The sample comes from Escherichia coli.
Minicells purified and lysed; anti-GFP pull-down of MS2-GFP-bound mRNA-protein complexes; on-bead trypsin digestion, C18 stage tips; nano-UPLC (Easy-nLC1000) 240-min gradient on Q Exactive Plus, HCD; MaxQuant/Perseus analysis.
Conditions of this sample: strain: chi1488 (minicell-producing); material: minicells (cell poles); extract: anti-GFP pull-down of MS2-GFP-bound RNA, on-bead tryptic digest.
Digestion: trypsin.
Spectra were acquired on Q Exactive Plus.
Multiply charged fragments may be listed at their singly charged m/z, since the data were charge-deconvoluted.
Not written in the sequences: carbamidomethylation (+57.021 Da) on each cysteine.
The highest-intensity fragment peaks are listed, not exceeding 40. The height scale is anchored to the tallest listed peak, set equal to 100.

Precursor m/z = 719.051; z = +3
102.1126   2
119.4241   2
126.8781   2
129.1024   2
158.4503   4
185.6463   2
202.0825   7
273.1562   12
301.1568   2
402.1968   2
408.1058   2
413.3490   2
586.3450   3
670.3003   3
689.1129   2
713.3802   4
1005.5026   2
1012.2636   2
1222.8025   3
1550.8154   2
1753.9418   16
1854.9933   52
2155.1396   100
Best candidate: SGGVTFAARPQDHSQKVNKK [0.60] or none of these [0.40]
Measured neutral mass: 2154.131 Da
Peaks accounted for:
102.1126   2 (n/a)
119.4241   2 (n/a)
126.8781   2 (n/a)
129.1024   2 (y1-H2O+)
158.4503   4 (n/a)
185.6463   2 (n/a)
202.0825   7 (b3+)
273.1562   12 (n/a)
301.1568   2 (n/a)
402.1968   2 (b5+)
408.1058   2 (n/a)
413.3490   2 (n/a)
586.3450   3 (n/a)
670.3003   3 (n/a)
689.1129   2 (n/a)
713.3802   4 (precursor-NH3+++)
1005.5026   2 (n/a)
1012.2636   2 (n/a)
1222.8025   3 (n/a)
1550.8154   2 (n/a)
1753.9418   16 (y15+)
1854.9933   52 (y16+)
2155.1396   100 (precursor+)